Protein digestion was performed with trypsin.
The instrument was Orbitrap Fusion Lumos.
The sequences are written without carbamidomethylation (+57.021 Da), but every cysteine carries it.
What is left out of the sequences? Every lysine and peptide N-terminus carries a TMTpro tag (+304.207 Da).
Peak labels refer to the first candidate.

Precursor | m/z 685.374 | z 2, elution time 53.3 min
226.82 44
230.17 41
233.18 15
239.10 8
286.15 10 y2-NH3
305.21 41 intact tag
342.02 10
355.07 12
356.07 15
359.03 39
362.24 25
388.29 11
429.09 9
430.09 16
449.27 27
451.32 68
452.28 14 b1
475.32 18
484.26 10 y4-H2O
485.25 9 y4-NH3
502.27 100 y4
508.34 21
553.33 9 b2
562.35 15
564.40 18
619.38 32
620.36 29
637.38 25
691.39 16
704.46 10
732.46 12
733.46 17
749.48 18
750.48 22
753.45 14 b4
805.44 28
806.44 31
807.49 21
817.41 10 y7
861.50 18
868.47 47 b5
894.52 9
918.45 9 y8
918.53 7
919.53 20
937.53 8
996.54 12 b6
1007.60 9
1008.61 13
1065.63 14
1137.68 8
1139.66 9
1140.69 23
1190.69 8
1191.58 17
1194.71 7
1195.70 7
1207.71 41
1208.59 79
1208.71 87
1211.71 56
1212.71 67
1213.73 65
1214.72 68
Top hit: FTSLDQAQR (good, 90%)
Monoisotopic mass: 1368.7322 Da
Neutral mass: 1368.733 Da
Order not shown by the fragments: S3-L4, A7-R9